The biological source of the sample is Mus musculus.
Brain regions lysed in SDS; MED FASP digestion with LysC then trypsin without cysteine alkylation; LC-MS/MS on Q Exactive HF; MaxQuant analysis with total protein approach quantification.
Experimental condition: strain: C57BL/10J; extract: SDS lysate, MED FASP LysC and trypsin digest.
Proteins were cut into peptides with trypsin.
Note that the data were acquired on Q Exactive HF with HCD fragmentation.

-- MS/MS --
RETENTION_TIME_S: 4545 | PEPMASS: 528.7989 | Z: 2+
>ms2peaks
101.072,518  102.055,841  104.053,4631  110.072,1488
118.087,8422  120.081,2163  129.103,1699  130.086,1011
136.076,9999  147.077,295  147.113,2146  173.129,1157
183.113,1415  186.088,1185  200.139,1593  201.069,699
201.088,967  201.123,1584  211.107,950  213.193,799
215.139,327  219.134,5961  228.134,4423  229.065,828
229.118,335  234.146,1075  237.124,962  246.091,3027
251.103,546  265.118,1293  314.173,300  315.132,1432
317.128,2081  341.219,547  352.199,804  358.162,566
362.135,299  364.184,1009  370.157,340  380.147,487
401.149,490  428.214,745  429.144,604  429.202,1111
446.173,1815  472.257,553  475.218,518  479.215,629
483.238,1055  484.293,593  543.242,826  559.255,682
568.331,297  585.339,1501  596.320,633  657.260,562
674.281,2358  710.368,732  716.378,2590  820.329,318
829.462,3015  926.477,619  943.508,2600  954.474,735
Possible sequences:
1. INLMTHISK	high
Monoisotopic mass: 1055.5798 Da; Backbone bonds with an ion: 8 of 8; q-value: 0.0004; Protein match: V-type proton ATPase subunit H (Atp6v1h, Q8BVE3); Position in protein: 78-86; Taxon: Mus musculus; Observed mass: 1055.583 Da
Fragment ions: 104.05 is immonium M, 110.07 is immonium H, 129.10 is y1-H2O+, 130.09 is y1-NH3+, 147.11 is y1+, 200.14 is a2+, 211.11 is b2-NH3+, 228.13 is b2+, 234.15 is y2+, 341.22 is b3+, 352.20 is int(THI), 370.16 is int(MTH), 472.26 is b4+, 483.24 is int(LMTH), 484.29 is y4+, 585.34 is y5+, 710.37 is b6+, 716.38 is y6+, 829.46 is y7+, 926.48 is y8-NH3+, 943.51 is y8+